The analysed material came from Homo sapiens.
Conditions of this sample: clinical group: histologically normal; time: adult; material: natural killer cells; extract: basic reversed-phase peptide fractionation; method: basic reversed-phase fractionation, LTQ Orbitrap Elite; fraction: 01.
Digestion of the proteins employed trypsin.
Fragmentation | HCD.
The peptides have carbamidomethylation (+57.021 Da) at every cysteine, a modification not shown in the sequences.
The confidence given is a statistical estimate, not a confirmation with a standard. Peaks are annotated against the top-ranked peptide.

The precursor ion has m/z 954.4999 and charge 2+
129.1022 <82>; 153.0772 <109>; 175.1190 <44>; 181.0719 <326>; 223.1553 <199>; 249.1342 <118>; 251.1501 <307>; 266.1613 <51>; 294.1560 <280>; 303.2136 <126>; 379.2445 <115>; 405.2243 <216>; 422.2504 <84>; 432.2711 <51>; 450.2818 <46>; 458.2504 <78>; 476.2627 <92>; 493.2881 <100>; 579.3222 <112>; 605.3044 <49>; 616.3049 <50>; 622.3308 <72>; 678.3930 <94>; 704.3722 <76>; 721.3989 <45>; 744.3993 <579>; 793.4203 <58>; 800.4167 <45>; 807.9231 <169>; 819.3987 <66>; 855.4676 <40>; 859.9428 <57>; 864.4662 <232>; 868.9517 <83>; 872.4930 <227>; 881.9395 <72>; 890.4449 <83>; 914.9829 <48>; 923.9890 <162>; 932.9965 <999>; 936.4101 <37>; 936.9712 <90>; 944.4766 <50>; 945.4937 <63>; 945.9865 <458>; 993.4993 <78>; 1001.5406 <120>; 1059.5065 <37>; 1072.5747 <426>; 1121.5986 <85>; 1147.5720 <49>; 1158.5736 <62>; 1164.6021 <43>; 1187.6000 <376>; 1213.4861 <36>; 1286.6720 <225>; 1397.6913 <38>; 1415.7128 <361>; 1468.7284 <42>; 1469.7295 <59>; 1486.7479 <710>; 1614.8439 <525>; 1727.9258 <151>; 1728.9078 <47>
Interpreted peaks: y2 at 303.2136 | y7 at 744.3993 | y8 at 872.4930 | y9 at 1001.5406 | y10 at 1072.5747 | y11 at 1187.6000 | y12 at 1286.6720 | y13 at 1415.7128 | y14 at 1486.7479 | y15 at 1614.8439 | y15++ at 807.9231 | y16 at 1727.9258 | y16++ at 864.4662 | b1 at 181.0719 | b2 at 294.1560 | b3 at 422.2504 | b4 at 493.2881 | b5 at 622.3308 | b6 at 721.3989 | b10 at 1164.6021 | y1-H2O at 129.1022 | y8-NH3 at 855.4676 | y13-H2O at 1397.6913 | y14-H2O at 1468.7284 | y14-NH3 at 1469.7295 | b3-NH3 at 405.2243 | b4-NH3 at 476.2627 | b5-NH3 at 605.3044 | b6-NH3 at 704.3722 | b7-NH3 at 819.3987 | b8-NH3 at 890.4449 | b10-NH3 at 1147.5720 | a1 at 153.0772 | a2 at 266.1613 | parent-H2O++ at 945.4937 | parent-NH3++ at 945.9865
Rank 1: (carb)-HLKAEVDAEKPGATDRK [99%]
Modifications: carbamylation on the N-terminus; Elemental formula: C80H134N26O28; Calculated monoisotopic mass: 1906.9861 Da; Cleavages seen: 11 of 16; Species: Homo sapiens; Stretches of unproven order: P11-D15, R16-K17